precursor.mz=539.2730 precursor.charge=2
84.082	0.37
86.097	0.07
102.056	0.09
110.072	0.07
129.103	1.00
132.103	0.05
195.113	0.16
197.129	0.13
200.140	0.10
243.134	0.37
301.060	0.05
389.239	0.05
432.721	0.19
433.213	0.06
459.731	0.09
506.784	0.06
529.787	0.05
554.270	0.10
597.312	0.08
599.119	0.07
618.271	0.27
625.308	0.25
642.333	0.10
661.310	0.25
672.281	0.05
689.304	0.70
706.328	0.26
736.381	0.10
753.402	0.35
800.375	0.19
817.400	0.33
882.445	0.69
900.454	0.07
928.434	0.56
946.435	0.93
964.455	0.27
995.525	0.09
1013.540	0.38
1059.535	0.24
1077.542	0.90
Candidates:
- REM[Oxidation]ANAKEI [confident]
Formula: C43H76N14O16S
Calculated mass: 1076.5284 Da
Matched intensity: 64%
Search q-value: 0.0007
Protein: Tartrate-resistant acid phosphatase type 5 (ACP5, P13686)
Measured neutral mass: 1076.531 Da
What each peak is: y1 = 132.103, y3 = 389.239, b5 = 618.271, b6 = 689.304, b7 = 817.400, b8 = 946.435, y2-H2O = 243.134, b5-CH4SO = 554.270, b6-CH4SO = 625.308, b6-NH3 = 672.281, b7-CH4SO = 753.402, b7-NH3 = 800.375, b8-CH4SO = 882.445, b8-H2O = 928.434, a6 = 661.310, precursor = 1077.542, K-NH3 immonium = 84.082, L/I immonium = 86.097, E immonium = 102.056

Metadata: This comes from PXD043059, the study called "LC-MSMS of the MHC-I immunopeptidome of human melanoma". The specimen is from Homo sapiens. Experimental condition: extract: MHC class I immunoprecipitated peptides. Data were acquired on peptides that had not been treated with a protease. The experiment used orbitrap as its mass spectrometer.